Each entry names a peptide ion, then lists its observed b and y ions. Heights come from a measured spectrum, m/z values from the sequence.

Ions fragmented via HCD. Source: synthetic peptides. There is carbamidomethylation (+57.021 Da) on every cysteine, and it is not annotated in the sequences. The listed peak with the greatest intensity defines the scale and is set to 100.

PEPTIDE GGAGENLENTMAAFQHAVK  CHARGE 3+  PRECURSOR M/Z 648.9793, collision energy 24
<peaks>
115.050 <5> (b2+)
147.113 <17> (y1+)
186.087 <18> (b3+)
243.109 <8> (b4+)
246.181 <6> (y2+)
317.218 <6> (y3+)
372.151 <15> (b5+)
400.724 <4> (y7++)
436.243 <6> (y8++)
454.277 <9> (y4+)
486.194 <4> (b6+)
501.763 <5> (y9++)
582.336 <6> (y5+)
609.308 <18> (y11++)
673.830 <57> (y12++)
729.404 <21> (y6+)
730.372 <36> (y13++)
787.393 <100> (y14++)
800.441 <20> (y7+)
851.914 <24> (y15++)
871.478 <28> (y8+)
880.425 <77> (y16++)
915.944 <14> (y17++)
943.412 <7> (b10+)
1002.519 <8> (y9+)
1103.567 <5> (y10+)
1217.609 <5> (y11+)
</peaks>

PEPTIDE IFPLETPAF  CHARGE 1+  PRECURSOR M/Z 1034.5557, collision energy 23
<peaks>
237.123 <1> (y2+)
261.160 <1> (b2+)
334.176 <15> (y3+)
358.213 <3> (b3+)
435.224 <19> (y4+)
471.297 <3> (b4+)
564.266 <4> (y5+)
600.339 <13> (b5+)
701.387 <100> (b6+)
774.403 <82> (y7+)
798.440 <3> (b7+)
869.477 <12> (b8+)
921.472 <4> (y8+)
</peaks>

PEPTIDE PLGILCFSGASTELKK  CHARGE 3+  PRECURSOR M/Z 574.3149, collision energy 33
<peaks>
147.113 <46> (y1+)
211.144 <50> (b2+)
268.166 <34> (b3+)
275.208 <19> (y2+)
353.211 <11> (y6++)
381.250 <44> (b4+)
388.292 <12> (y3+)
417.240 <21> (y8++)
460.756 <22> (y9++)
494.334 <63> (b5+)
517.334 <8> (y4+)
614.306 <31> (y11++)
618.382 <21> (y5+)
654.364 <61> (b6+)
670.848 <42> (y12++)
705.414 <50> (y6+)
727.390 <14> (y13++)
755.900 <34> (y14++)
776.451 <26> (y7+)
812.442 <28> (y15++)
833.473 <100> (y8+)
920.505 <82> (y9+)
1067.573 <24> (y10+)
1227.604 <14> (y11+)
</peaks>

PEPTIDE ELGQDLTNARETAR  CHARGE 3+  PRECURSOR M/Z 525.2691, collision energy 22
<peaks>
175.119 <1> (y1+)
243.134 <9> (b2+)
246.156 <1> (y2+)
316.677 <1> (y5++)
347.204 <1> (y3+)
352.196 <4> (y6++)
409.217 <10> (y7++)
428.214 <1> (b4+)
459.741 <42> (y8++)
476.246 <1> (y4+)
516.283 <36> (y9++)
543.241 <1> (b5+)
573.797 <100> (y10++)
637.826 <10> (y11++)
656.325 <1> (b6+)
666.337 <88> (y12++)
722.879 <2> (y13++)
</peaks>

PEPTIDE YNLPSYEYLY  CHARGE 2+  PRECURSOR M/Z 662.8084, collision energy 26
<peaks>
182.081 <100> (y1+)
278.114 <22> (b2+)
295.165 <27> (y2+)
458.229 <8> (y3+)
867.388 <33> (b7+)
934.419 <15> (y7+)
1030.452 <60> (b8+)
1143.536 <26> (b9+)
</peaks>

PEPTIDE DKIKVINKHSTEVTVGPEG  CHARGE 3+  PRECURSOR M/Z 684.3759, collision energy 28
<peaks>
205.082 <4> (y2+)
244.129 <7> (b2+)
302.135 <59> (y3+)
357.213 <8> (b3+)
359.156 <48> (y4+)
458.225 <7> (y5+)
485.308 <4> (b4+)
559.272 <4> (y6+)
697.394 <12> (b12++)
746.928 <24> (b13++)
797.452 <44> (b14++)
846.986 <56> (b15++)
875.497 <100> (b16++)
</peaks>

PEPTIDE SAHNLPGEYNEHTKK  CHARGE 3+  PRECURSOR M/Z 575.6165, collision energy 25
<peaks>
147.113 <7> (y1+)
159.076 <2> (b2+)
257.161 <3> (y4++)
275.208 <2> (y2+)
296.135 <15> (b3+)
310.661 <1> (b6++)
321.682 <1> (y5++)
339.172 <1> (b7++)
376.255 <3> (y3+)
378.704 <3> (y6++)
403.693 <3> (b8++)
410.178 <9> (b4+)
460.235 <15> (y7++)
485.225 <2> (b9++)
513.314 <4> (y4+)
523.262 <100> (b5+)
524.757 <2> (y8++)
542.246 <2> (b10++)
553.267 <2> (y9++)
601.794 <42> (y10++)
606.768 <1> (b11++)
620.315 <1> (b6+)
642.357 <4> (y5+)
658.336 <12> (y11++)
675.297 <3> (b12++)
677.337 <2> (b7+)
715.357 <24> (y12++)
725.821 <3> (b13++)
756.400 <7> (y6+)
783.887 <10> (y13++)
789.868 <10> (b14++)
806.379 <10> (b8+)
919.463 <5> (y7+)
969.442 <2> (b9+)
1083.485 <1> (b10+)
1105.527 <2> (y9+)
1202.580 <4> (y10+)
1212.528 <1> (b11+)
</peaks>

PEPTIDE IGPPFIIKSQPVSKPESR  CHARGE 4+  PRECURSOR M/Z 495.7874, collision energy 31
<peaks>
171.113 <24> (b2+)
175.119 <7> (y1+)
244.627 <14> (y4++)
262.151 <23> (y2+)
268.166 <2> (b3+)
300.503 <2> (y8+++)
308.674 <1> (y5++)
352.190 <3> (y6++)
365.218 <2> (b4+)
372.200 <2> (y10+++)
391.194 <4> (y3+)
401.725 <2> (y7++)
414.898 <3> (y11+++)
450.251 <49> (y8++)
452.593 <2> (y12+++)
488.246 <51> (y4+)
490.288 <7> (y13+++)
512.287 <13> (b5+)
514.280 <2> (y9++)
539.310 <16> (y14+++)
557.796 <18> (y10++)
571.661 <85> (y15+++)
604.012 <96> (y16+++)
616.341 <10> (y5+)
621.844 <36> (y11++)
623.019 <58> (y17+++)
625.371 <6> (b6+)
678.386 <44> (y12++)
703.373 <43> (y6+)
734.928 <27> (y13++)
802.442 <6> (y7+)
808.462 <27> (y14++)
856.988 <100> (y15++)
899.495 <35> (y8+)
1027.553 <4> (y9+)
1114.585 <12> (y10+)
1242.680 <5> (y11+)
1355.764 <3> (y12+)
</peaks>

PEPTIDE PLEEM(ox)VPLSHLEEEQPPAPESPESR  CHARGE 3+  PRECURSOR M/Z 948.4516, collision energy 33
<peaks>
175.119 <12> (y1+)
211.144 <20> (b2+)
262.151 <12> (y2+)
340.187 <15> (b3+)
401.190 <13> (y7++)
469.229 <10> (b4+)
485.235 <4> (y9++)
488.246 <9> (y4+)
533.762 <88> (y10++)
575.278 <26> (y5+)
575.284 <26> (b10++)
616.265 <14> (b5+)
631.826 <4> (b11++)
696.347 <8> (b12++)
715.333 <16> (b6+)
760.869 <10> (b13++)
801.374 <43> (y7+)
812.386 <3> (b7+)
825.390 <13> (b14++)
872.411 <11> (y8+)
889.419 <11> (b15++)
925.470 <4> (b8+)
969.464 <48> (y9+)
1012.502 <5> (b9+)
1065.011 <5> (y19++)
1066.516 <100> (y10+)
1114.545 <3> (y20++)
1149.561 <4> (b10+)
1178.554 <4> (b21++)
1194.575 <7> (y11+)
1323.618 <7> (y12+)
1452.660 <7> (y13+)
1520.730 <3> (b13+)
1581.703 <5> (y14+)
1777.831 <5> (b15+)
</peaks>

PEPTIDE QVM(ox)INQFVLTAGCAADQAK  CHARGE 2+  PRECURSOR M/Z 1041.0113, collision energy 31
<peaks>
147.113 <12> (y1+)
218.150 <11> (y2+)
228.134 <21> (b2+)
346.208 <18> (y3+)
375.170 <73> (b3+)
461.235 <29> (y4+)
488.254 <15> (b4+)
532.273 <18> (y5+)
602.297 <18> (b5+)
603.310 <23> (y6+)
763.340 <9> (y7+)
820.362 <77> (y8+)
877.424 <17> (b7+)
891.399 <72> (y9+)
992.447 <93> (y10+)
1105.531 <100> (y11+)
1204.599 <62> (y12+)
1351.667 <46> (y13+)
1479.726 <17> (y14+)
1593.769 <21> (y15+)
1706.853 <15> (y16+)
</peaks>

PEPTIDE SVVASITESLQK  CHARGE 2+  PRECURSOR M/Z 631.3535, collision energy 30
<peaks>
147.113 <8> (y1+)
187.108 <97> (b2+)
275.171 <11> (y2+)
286.176 <57> (b3+)
357.213 <14> (b4+)
388.255 <7> (y3+)
444.245 <16> (b5+)
475.287 <22> (y4+)
538.303 <4> (y10++)
604.330 <17> (y5+)
658.377 <1> (b7+)
705.378 <72> (y6+)
818.462 <31> (y7+)
905.494 <100> (y8+)
976.531 <99> (y9+)
1075.599 <58> (y10+)
</peaks>

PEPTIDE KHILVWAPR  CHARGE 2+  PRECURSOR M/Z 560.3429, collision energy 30
<peaks>
175.119 <15> (y1+)
266.161 <23> (b2+)
272.172 <4> (y2+)
343.209 <8> (y3+)
379.245 <18> (b3+)
492.329 <5> (b4+)
496.295 <99> (y8++)
529.288 <29> (y4+)
591.398 <8> (b5+)
628.357 <31> (y5+)
741.441 <88> (y6+)
777.477 <3> (b6+)
854.525 <100> (y7+)
991.584 <18> (y8+)
</peaks>

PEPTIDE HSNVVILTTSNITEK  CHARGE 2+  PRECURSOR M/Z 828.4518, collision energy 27
<peaks>
147.113 <19> (y1+)
225.098 <70> (b2+)
276.155 <16> (y2+)
339.141 <20> (b3+)
377.203 <36> (y3+)
438.210 <83> (b4+)
537.278 <77> (b5+)
650.362 <67> (b6+)
691.362 <22> (y6+)
792.410 <27> (y7+)
864.494 <16> (b8+)
893.457 <72> (y8+)
965.541 <5> (b9+)
1006.542 <87> (y9+)
1119.626 <100> (y10+)
1166.616 <6> (b11+)
1218.694 <85> (y11+)
1279.700 <7> (b12+)
1317.762 <19> (y12+)
1431.805 <41> (y13+)
1518.837 <15> (y14+)
</peaks>

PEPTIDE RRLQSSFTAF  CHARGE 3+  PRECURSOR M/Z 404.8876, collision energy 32
<peaks>
157.108 <1> (b2++)
166.086 <100> (y1+)
237.123 <5> (y2+)
277.680 <1> (b4++)
313.210 <1> (b2+)
321.196 <2> (b5++)
364.712 <22> (b6++)
438.246 <18> (b7++)
488.770 <39> (b8++)
524.288 <11> (b9++)
728.416 <1> (b6+)
875.485 <2> (b7+)
976.532 <1> (b8+)
</peaks>